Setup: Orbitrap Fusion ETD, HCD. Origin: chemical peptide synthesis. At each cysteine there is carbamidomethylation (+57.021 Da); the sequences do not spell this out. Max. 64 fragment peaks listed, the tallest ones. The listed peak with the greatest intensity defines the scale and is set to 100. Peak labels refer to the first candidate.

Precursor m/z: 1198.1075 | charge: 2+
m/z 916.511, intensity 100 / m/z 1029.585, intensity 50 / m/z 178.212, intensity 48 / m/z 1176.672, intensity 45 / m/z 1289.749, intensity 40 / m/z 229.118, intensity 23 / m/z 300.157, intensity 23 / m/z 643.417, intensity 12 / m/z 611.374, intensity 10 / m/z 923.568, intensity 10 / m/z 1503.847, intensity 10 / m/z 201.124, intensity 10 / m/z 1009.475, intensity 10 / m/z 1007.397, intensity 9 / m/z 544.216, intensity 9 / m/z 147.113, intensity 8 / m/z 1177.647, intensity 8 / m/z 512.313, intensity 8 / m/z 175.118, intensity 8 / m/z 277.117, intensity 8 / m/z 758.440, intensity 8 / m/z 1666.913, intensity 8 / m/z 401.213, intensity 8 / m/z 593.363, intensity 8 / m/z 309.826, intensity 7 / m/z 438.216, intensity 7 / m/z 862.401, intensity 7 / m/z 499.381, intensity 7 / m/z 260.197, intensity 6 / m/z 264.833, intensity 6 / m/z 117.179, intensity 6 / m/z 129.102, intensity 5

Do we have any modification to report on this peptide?
Modifications to report: none.

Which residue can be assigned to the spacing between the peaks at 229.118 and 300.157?
With a residue mass of 71.037, alanine (A) matches the gap of 71.039.

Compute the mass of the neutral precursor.
2394.200 Da, found by subtracting 1.00728 from the m/z and multiplying the difference by 2.

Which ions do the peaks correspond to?
y1-H2O (129.102), y1 (147.113), a2 (201.124), b2 (229.118), y2 (260.197), b3 (300.157), y6 (643.417), y7 (758.440), y9 (916.511), b9 (1007.397), y10 (1029.585), y11 (1176.672), y12 (1289.749), y14 (1503.847), y15 (1666.913)

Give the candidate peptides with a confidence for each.
VEAEDGQYDVLFIGTDNGIVLK
Reliability: almost certain

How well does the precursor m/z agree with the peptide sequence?
The deviation from the calculated m/z of 1198.1050 is +2.1 ppm.

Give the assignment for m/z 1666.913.
m/z 1666.913 is due to y15, that is, the last 15 residues (YDVLFIGTDNGIVLK), charge 1+.